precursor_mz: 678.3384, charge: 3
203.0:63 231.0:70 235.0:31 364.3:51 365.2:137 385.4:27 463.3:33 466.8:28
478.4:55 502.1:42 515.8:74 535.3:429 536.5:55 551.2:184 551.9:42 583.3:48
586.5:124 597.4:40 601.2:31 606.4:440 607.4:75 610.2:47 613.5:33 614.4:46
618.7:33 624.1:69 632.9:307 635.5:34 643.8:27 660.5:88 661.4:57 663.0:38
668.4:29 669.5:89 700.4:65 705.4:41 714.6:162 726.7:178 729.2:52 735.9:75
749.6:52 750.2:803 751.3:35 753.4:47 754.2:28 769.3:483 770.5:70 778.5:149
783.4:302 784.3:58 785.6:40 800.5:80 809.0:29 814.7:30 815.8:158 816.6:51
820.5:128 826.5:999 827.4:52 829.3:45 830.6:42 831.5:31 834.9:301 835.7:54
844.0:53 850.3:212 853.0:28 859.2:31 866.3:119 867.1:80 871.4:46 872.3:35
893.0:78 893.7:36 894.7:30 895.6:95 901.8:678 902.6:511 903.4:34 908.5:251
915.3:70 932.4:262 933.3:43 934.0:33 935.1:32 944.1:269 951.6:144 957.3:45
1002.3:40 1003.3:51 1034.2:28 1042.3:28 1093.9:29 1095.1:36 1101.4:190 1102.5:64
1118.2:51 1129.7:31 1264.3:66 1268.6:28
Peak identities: y3 at 365.2 | y4 at 478.4 | y5 at 535.3 | y6 at 606.4 | y7 at 769.3 | y8 at 932.4 | y16^2+ at 866.3 | y17^2+ at 901.8 | y18^2+ at 951.6 | b2 at 231.0 | b11 at 1101.4 | b12^2+ at 632.9 | b13^2+ at 714.6 | b14^2+ at 750.2 | b15^2+ at 778.5 | b16^2+ at 834.9 | b17^2+ at 908.5 | b18^2+ at 944.1 | a2 at 203.0 | y5 iso1 at 536.5 | y6 iso1 at 607.4 | y7 iso1 at 770.5 | y8 iso1 at 933.3 | b11 iso1 at 1102.5
Proposed peptide: MVAADKAEVDAYYAGLFAK 99%
Modified residues: none | Error: -2.1 ppm | Source protein: Trifunctional nucleotide phosphoesterase protein YfkN (yfkN, A0A136WB94) | Residues: 307-325 | Species: Anaerotignum neopropionicum

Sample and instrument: Organisms in this study: Acetobacterium wieringae and Anaerotignum neopropionicum DSM 3847. Recorded for this sample: strain: Acetobacterium wieringae strain JM + Anaerotignum neopropionicum DSM 3847; material: cell pellet; treatment: carbon monoxide with 20 mM acetate; medium: basal medium with 1 mM formate, 0.1 g/L yeast extract, 20 mM acetate, CO/N2/CO2 (50:30:20) headspace; time: day 15; extract: SDS lysate, in-gel trypsin digest; fraction: gel slice 2. Protease used: trypsin. The measurements used LTQ Orbitrap as the mass spectrometer and CID for fragmentation. Low-resolution MS/MS; allow 0.5 m/z on fragment masses.